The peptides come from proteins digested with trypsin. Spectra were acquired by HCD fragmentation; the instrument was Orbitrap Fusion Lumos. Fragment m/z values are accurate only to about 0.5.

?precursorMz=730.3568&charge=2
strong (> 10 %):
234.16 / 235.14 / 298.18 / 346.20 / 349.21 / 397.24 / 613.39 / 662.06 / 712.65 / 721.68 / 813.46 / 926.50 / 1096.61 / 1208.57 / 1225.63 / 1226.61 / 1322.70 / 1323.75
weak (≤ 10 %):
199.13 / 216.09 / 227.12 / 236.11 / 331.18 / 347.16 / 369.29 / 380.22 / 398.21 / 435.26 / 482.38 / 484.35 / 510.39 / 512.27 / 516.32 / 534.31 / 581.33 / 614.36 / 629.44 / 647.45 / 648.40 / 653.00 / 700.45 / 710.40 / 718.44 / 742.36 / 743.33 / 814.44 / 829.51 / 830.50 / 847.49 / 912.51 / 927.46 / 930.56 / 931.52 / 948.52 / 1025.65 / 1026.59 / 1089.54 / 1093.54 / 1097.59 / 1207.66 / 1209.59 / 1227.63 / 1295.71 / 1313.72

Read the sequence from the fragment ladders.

Precursor m/z 730.3568, charge 2+, neutral mass 1458.699 Da.

The y-ion series, read from the C-terminus, with a start of 19.018 (water plus a proton):
y2 234.16: +215.14 = a gap that may be K/Q + S, or N + T (this step gives no order)
y3 349.21: +115.05 = D
y4 512.27: +163.06 = Y
y5 613.39: +101.12 = T
y6 742.36: +128.97 = E
y7 813.46: +71.10 = A
y8 926.50: +113.04 = L/I
y9 1025.65: +99.15 = V
y10 1096.61: +70.96 = A
y11 1225.63: +129.02 = E
y12 1322.70: +97.07 = P
MH+ - last y ion: 137.01 = H

The b series goes from the N-terminus, and its starting value is a proton (1.007):
b? 235.14: +234.13 = an unread stretch
b? 435.26: +200.12 = a gap that may be A + E, or C + P, or L/I + S, or T + V (this step gives no order)
b? 534.31: +99.05 = V
b? 647.45: +113.14 = L/I
b? 718.44: +70.99 = A
b? 847.49: +129.05 = E
b? 948.52: +101.03 = T
b? 1313.72: +365.20 = an unread stretch
Gap between the last b ion and the whole peptide (MH+, less water): 127.98 = K/Q

Given the precursor mass, the b ion at 1313.72 and the y ion at 234.16 break bonds that are 87.17 apart: S

The matched sequence, HPEAVIAETYDSK, has a theoretical mass of 1458.699 Da. These steps cannot tell L from I or K from Q.

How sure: almost certain, 99%
Matched peaks:
- precursor-H2O^2, 721.68
- b2, 235.14
- y2, 234.16
- b3-H2O, 346.20
- y7, 813.46
- y10, 1096.61
- y12, 1322.70
- y8, 926.50
- y11, 1225.63
- b11-H2O or y11-NH3, 1208.57
- y12^2, 662.06
- y5, 613.39
- y12+i, 1323.75
- y3, 349.21
- y10+i, 1097.59
- b9-H2O, 930.56
- y6, 742.36
- y9, 1025.65
- y8+i, 927.46
- b8-H2O, 829.51
- y4, 512.27
- b8, 847.49
- b6, 647.45
- y7+i, 814.44
- b5, 534.31
- b7, 718.44
- b7-H2O, 700.45
- b6-H2O, 629.44
- b4, 435.26
- y2-H2O, 216.09
- y5+i, 614.36
- b5-H2O, 516.32
- b10-H2O, 1093.54
- y9+i, 1026.59
- y11-H2O, 1207.66
- b9, 948.52
- y6+i, 743.33
- b12, 1313.72
- y3-H2O, 331.18
- b12-H2O, 1295.71